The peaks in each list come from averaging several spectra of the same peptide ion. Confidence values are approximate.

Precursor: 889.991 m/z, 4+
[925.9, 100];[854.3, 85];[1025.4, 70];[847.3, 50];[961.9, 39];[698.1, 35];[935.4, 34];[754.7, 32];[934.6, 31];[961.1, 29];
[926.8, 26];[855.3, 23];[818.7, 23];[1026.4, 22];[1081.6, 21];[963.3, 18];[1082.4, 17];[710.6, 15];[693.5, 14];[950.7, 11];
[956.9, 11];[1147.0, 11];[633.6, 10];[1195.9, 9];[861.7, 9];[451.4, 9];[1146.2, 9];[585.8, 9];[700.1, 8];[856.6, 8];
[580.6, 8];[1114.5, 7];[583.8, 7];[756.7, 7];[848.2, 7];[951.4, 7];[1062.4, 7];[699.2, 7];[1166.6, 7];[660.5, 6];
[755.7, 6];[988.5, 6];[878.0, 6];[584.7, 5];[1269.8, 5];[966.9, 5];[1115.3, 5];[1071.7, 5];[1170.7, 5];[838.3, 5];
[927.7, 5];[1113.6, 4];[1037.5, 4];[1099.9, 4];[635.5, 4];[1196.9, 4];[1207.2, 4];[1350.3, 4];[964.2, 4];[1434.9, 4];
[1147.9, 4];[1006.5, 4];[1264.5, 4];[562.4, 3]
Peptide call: (+304.21)-LLEPVYM(+15.99)VEIQ(+0.98)APEGALGGIYSVLNQK(+304.21) (40%); alternatively (+304.21)-LLEPVYM(+15.99)VEIQAPEGALGGIYSVLNQ(+0.98)K(+304.21) (35%); alternatively (+304.21)-LLEPVYM(+15.99)VEIQAPEGALGGIYSVLN(+0.98)QK(+304.21) (10%)
These differ only in where the modification sits.
Taxon: Arabidopsis thaliana
Peak labels, taking the likeliest candidate: y1 = 451.4, y3 = 693.5, y15++ = 925.9, y16++ = 961.1, y17++ = 1025.4, y19++ = 1147.0, y20++ = 1195.9, y21++ = 1269.8, b3 = 660.5, b7 = 1166.6, b8++ = 633.6, b9++ = 698.1, b10++ = 754.7, y2-NH3 = 562.4

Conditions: Sample species: Arabidopsis thaliana. Spectra were acquired by CID fragmentation. Expect fragment mass errors of up to 0.5 m/z.